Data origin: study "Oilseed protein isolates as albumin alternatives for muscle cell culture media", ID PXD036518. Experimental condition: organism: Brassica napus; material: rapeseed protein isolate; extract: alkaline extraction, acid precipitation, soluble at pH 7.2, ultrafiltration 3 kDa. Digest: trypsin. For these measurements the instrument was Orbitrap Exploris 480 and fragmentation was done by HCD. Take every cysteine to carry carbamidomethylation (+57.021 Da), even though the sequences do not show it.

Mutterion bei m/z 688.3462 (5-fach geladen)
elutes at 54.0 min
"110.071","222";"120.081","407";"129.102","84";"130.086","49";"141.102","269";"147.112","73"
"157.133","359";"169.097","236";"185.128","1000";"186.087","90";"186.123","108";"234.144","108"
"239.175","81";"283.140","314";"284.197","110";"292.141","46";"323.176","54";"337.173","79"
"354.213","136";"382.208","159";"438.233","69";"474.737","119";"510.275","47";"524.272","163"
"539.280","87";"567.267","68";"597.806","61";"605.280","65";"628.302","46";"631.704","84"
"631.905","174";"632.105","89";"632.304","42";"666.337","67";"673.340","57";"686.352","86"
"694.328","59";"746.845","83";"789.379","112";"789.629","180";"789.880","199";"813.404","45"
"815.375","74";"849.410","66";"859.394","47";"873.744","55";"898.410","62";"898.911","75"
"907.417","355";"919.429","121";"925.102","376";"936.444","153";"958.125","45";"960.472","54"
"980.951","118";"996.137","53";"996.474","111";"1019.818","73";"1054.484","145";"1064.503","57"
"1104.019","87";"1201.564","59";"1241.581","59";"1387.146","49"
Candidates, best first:
#1 IAVPANVPGHFQVFFPSHSGFHQSYFTGFSK | 99%
Modifications: none; Mass error: +4.8 ppm; Explained intensity: 78%; Protein match: BnaCnng28630D protein (BnaCnng28630D, A0A078J095); Species: Brassica napus; Precursor neutral mass: 3436.695 Da; Residues whose order the peaks leave open: I1-A2, P4-A5, P8-G9, F11-Q12, P16-S17, S19-F21, G28-F29
Fragment assignments:
ion	m/z
y1	147.112
y2	234.144
y4	438.233
y5	539.280
y6	686.352
y7	849.410
y8	936.444
y9	1064.503
y10	1201.564
y13²⁺	746.845
y14²⁺	815.375
y16²⁺	907.417
y16³⁺	605.280
y17²⁺	980.951
y18²⁺	1054.484
y19²⁺	1104.019
y21²⁺	1241.581
y22³⁺	873.744
y24²⁺	1387.146
y24³⁺	925.102
y25³⁺	958.125
y26³⁺	996.137
y28⁵⁺	631.704
b2	185.128
b3	284.197
y1-H2O	129.102
y1-NH3	130.086
y12-H2O²⁺	694.328
y16-H2O²⁺	898.410
y16-NH3²⁺	898.911
a2	157.133
int(PA-CO)	141.102
int(PA)	169.097
int(AN)	186.087
int(PAN)	283.140
int(PGH)	292.141
int(VPAN)	382.208
int(PGHFQ)	567.267
int(PGHFQV)	666.337
imm. H	110.071
imm. F	120.081
y28⁵⁺+i	631.905
y28⁵⁺+2i	632.105
y28⁵⁺+3i	632.304
y26³⁺+i	996.474